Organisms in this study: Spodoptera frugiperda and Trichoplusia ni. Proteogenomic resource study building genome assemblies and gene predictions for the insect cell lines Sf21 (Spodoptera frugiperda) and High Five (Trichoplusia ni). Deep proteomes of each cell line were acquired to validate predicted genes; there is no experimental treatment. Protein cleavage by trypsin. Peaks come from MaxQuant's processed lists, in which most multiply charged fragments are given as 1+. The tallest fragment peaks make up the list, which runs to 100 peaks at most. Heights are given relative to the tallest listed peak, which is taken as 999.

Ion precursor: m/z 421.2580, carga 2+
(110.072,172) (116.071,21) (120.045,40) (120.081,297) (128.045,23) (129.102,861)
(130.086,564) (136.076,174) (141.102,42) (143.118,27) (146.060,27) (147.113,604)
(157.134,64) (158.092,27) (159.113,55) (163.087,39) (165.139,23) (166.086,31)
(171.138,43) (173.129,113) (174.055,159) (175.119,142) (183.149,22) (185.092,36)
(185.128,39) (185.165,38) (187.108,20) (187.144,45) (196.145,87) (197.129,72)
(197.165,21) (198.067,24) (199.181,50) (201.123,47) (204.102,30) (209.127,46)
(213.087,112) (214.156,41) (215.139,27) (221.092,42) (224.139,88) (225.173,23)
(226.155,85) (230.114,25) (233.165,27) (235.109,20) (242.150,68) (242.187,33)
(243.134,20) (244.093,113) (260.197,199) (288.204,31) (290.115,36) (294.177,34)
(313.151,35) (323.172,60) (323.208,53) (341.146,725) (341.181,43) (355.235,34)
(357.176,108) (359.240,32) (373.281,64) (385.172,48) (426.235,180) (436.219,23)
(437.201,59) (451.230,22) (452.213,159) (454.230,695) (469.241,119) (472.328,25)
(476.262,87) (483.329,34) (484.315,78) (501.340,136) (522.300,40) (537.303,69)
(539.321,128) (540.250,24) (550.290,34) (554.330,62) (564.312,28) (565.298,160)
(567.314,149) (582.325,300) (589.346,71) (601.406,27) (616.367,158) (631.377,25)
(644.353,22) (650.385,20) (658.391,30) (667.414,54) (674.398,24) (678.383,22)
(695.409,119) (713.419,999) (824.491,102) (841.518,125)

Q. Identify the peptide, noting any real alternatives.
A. KPDQLIK
Confidence in the match: very likely

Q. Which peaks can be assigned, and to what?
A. 129.10 = y1-H2O, 130.09 = y1-NH3, 147.11 = y1, 209.13 = b2-NH3, 226.16 = b2, 242.19 = y2-H2O, 260.20 = y2, 323.17 = b3-H2O, 341.15 = int. PDQ, 341.18 = b3, 355.24 = int. QLI, 357.18 = int. DQL, 373.28 = y3, 451.23 = b4-H2O, 452.21 = b4-NH3, 454.23 = int. PDQL, 469.24 = b4, 483.33 = y4-H2O, 484.32 = y4-NH3, 501.34 = y4, 554.33 = a5, 564.31 = b5-H2O, 565.30 = b5-NH3, 567.31 = int. PDQLI, 582.33 = b5, 616.37 = y5, 667.41 = a6, 678.38 = b6-NH3, 695.41 = b6, 713.42 = y6, 841.52 = prec

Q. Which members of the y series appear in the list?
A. y1, y2, y3, y4, y5 and y6.

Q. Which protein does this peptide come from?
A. ATP-citrate synthase (LOC118278502, A0A9R0F5G6, Spodoptera frugiperda), residues 57 to 63 (not unique: other genes encoding it, 2).

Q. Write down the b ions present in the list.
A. b2, b3, b4, b5 and b6.

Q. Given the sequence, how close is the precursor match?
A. Calculated m/z 421.2607 implies an error of -6.5 ppm.